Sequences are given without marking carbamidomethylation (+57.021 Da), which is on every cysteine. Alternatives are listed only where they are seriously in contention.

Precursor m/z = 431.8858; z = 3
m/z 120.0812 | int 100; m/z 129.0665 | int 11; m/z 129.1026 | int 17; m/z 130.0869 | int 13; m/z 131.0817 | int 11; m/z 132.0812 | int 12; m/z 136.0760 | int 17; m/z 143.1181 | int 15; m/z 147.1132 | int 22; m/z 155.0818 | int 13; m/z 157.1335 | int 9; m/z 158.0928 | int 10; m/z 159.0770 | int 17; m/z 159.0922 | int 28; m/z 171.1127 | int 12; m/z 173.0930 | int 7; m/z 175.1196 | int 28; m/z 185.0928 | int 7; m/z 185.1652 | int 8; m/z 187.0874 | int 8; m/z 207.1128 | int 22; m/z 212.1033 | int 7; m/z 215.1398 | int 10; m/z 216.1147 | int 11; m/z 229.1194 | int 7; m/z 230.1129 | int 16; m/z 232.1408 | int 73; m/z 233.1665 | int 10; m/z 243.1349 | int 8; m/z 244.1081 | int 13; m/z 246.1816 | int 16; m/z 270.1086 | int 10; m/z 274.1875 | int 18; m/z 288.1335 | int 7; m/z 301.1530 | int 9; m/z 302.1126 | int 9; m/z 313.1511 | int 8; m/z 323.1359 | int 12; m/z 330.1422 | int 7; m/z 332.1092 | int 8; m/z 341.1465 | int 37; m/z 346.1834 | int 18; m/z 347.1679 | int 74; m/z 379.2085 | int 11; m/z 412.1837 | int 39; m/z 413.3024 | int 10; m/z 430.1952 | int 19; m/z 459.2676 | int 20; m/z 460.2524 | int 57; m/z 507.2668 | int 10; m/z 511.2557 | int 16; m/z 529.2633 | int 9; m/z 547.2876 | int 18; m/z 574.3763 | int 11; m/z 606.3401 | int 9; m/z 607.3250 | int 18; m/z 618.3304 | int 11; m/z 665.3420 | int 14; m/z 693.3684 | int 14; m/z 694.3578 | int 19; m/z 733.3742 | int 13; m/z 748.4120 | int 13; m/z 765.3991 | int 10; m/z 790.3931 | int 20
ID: TDDLAISAQGFR (confidence 0.90)
Theoretical neutral mass: 1292.6361 Da; Mass error: -0.4 ppm; Explained intensity: 16%; From protein: V-SNARE coiled-coil homology domain-containing protein (SMACR_01257, A0A8S9A053); Precursor neutral mass: 1292.636 Da
Fragment ions: {"120.0812": "F immonium", "175.1196": "y1", "665.3420": "y6", "379.2085": "y3", "158.0928": "y1-NH3", "507.2668": "y4", "332.1092": "b3"}

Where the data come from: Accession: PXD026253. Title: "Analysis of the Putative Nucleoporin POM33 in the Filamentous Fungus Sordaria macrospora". In terms of species, the sample is from Sordaria macrospora. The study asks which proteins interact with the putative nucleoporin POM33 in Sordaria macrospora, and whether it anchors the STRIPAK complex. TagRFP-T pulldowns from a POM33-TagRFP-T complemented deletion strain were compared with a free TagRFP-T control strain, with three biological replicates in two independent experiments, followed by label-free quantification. Recorded for this sample: material: mycelium; medium: biomalt maize medium (BMM), liquid; time: 3 days growth; extract: anti-TagRFP-T pulldown, in-gel tryptic digest. Peptides were produced with trypsin as the protease. These spectra were measured on Q Exactive HF. Fragment m/z values are singly charged equivalents where a charge could be assigned, and as recorded otherwise.